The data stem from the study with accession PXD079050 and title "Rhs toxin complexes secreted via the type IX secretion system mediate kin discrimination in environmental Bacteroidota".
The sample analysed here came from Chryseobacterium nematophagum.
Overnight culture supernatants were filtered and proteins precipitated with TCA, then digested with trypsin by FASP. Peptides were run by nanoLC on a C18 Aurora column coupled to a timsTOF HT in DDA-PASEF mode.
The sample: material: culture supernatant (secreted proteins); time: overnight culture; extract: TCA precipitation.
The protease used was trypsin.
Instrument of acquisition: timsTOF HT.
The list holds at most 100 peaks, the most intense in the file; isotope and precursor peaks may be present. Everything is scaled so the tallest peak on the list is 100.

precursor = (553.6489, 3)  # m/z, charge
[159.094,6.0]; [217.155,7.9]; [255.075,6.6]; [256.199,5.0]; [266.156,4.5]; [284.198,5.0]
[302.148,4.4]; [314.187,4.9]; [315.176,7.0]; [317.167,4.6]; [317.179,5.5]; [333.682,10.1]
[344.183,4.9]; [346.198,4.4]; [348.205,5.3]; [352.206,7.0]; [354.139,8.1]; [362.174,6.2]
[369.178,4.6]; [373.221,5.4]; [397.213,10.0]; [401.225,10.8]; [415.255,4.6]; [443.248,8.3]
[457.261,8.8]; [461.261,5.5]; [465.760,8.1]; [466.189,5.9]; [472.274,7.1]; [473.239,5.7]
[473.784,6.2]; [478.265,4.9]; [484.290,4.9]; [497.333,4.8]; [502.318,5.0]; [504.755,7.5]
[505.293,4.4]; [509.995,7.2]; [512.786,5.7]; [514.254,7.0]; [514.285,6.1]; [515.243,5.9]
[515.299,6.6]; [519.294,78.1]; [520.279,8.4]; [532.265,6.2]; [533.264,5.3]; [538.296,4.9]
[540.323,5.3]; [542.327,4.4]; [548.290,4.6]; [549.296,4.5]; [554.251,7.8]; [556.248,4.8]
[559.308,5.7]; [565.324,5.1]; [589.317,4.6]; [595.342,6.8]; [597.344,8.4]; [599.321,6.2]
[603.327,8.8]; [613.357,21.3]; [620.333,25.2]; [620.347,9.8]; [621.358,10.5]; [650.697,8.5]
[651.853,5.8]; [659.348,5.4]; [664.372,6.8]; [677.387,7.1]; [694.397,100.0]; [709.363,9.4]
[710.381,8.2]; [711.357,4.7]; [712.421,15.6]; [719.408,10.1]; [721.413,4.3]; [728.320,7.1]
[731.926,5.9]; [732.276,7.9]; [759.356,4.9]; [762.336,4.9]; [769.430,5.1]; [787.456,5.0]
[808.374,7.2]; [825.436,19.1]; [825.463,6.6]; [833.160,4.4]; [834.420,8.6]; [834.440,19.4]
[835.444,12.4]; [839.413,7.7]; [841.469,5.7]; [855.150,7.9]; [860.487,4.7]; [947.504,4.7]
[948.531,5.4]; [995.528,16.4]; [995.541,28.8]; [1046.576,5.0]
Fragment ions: internal LAV (284.198), internal TEL (344.183), internal VTEL (443.248), y5 (519.294), b5 (542.327), y11++ (559.308), b6-H2O (595.342), b6 (613.357), y6 (620.347), b7 (712.421), y7 (719.408), y8 (834.440), y8 M+1 (835.444), y9 (947.504), y10 (1046.576)
Ranked matches:
1. VVTELAVLDVTPAGFK | 0.90
Elemental formula: C77H127N17O23; Theoretical neutral mass: 1657.9291 Da; Intensity explained: 23%; Bond coverage: 7 of 15; Measured neutral mass: 1657.925 Da; Residues whose order the peaks leave open: V1-L5, P12-K16